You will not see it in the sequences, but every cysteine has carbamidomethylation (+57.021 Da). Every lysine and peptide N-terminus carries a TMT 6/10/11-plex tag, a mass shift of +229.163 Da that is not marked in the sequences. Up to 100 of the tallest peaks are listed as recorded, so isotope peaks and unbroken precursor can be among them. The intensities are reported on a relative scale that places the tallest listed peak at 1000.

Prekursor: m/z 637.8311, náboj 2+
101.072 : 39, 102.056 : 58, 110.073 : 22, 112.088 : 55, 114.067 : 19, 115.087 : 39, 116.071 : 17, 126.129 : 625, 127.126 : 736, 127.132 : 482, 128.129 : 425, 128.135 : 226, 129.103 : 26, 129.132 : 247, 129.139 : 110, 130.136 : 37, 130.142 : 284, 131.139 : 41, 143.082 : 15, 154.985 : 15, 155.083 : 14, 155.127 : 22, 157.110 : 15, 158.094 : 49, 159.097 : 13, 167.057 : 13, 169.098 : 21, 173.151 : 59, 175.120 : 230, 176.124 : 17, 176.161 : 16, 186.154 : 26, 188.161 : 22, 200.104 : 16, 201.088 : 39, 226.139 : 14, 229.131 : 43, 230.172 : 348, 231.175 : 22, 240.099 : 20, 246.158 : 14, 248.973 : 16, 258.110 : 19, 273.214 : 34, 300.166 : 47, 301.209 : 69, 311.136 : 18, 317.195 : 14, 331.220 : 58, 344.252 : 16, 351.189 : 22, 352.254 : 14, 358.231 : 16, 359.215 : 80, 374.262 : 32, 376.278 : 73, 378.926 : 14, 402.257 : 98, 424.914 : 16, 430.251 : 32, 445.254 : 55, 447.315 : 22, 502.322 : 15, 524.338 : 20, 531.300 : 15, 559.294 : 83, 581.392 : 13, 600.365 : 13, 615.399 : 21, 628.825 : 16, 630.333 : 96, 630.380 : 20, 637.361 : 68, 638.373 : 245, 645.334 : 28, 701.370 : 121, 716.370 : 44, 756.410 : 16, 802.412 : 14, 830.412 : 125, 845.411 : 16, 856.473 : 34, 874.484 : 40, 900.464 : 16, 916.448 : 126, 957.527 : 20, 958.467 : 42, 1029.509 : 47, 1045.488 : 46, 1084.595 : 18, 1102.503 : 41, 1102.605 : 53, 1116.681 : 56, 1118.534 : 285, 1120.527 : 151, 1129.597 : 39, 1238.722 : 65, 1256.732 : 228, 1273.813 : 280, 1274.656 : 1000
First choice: EAEAAEQAAR
Confidence in the match: 99%
Theoretical neutral mass: 1273.6465 Da
Share of listed intensity explained: 71%
Observed mass: 1273.648 Da
Residues the ladder does not order: none
Fragment ions:
1274.656  p+
127.126  reporter
126.129  reporter
127.132  reporter
128.129  reporter
230.172  intact tag
130.142  reporter
129.132  reporter
175.120  y(1)+
128.135  reporter
916.448  y(9)+
830.412  b(6)+
701.370  b(5)+
129.139  reporter
402.257  a(2)+
630.333  b(4)+
559.294  b(3)+
359.215  b(1)+
102.056  immonium E
331.220  a(1)+
112.088  immonium R-NH3
445.254  y(4)+
158.094  y(1)-NH3+
1029.509  b(8)+
300.166  y(3)-NH3+
716.370  y(7)+
229.131  y(2)-NH3+
958.467  b(7)+
131.139  reporter
101.072  immonium Q
130.136  reporter
430.251  b(2)+
645.334  y(6)+
231.175  intact tag iso1
176.124  y(1)+ iso1
628.825  p-H2O++
845.411  y(8)+
157.110  y(1)-H2O+
531.300  a(3)+
317.195  y(3)+
802.412  a(6)+
246.158  y(2)+
159.097  y(1)-NH3+ iso1

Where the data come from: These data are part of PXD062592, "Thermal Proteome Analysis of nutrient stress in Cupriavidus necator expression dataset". organism=Cupriavidus necator H16. Proteins were proteolysed with trypsin. Spectra from Q Exactive. Fragment m/z values are singly charged equivalents where a charge could be assigned, and as recorded otherwise.